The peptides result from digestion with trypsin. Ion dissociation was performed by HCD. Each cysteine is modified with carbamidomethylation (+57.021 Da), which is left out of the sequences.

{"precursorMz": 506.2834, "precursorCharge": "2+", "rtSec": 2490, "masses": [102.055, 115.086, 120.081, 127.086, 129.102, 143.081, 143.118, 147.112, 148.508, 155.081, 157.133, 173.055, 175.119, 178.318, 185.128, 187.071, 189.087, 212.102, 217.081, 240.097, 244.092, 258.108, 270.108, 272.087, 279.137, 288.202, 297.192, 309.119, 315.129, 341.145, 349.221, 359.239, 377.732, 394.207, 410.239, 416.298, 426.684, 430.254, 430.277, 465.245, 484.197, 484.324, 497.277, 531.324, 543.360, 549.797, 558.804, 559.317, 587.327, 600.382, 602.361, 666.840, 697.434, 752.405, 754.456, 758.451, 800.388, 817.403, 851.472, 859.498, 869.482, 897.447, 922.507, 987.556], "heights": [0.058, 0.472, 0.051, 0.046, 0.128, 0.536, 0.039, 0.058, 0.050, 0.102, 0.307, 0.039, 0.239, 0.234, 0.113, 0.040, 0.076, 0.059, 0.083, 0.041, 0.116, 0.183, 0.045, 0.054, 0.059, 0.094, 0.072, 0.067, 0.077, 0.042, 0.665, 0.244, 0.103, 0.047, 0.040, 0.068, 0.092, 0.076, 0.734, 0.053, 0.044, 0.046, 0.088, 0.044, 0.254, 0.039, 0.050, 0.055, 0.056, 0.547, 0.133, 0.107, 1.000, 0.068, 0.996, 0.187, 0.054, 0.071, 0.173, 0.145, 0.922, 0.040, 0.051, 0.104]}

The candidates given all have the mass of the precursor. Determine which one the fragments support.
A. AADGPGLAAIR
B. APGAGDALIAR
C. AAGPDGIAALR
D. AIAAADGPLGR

A, that is, AADGPGLAAIR. Match counts for b and y ions: 14 for A, 3 for B, 8 for C and 2 for D.

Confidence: secure
Fragment assignments:
115.086 a2
127.086 int(GP-CO)
143.081 b2
155.081 int(GP)
157.133 int(LA-CO)
173.055 int(DG)
175.119 y1
185.128 int(LA)
187.071 int(AD)
212.102 int(GPG)
240.097 b3-H2O
244.092 int(ADG)
258.108 b3
270.108 int(DGP)
288.202 y2
315.129 b4
341.145 int(ADGP)
349.221 y7²⁺
359.239 y3
377.732 y8²⁺
410.239 int(PGLAA)
430.277 y4
497.277 parent-H2O²⁺
543.360 y5
600.382 y6
697.434 y7
754.456 y8
851.472 y9-H2O
869.482 y9
922.507 y10-H2O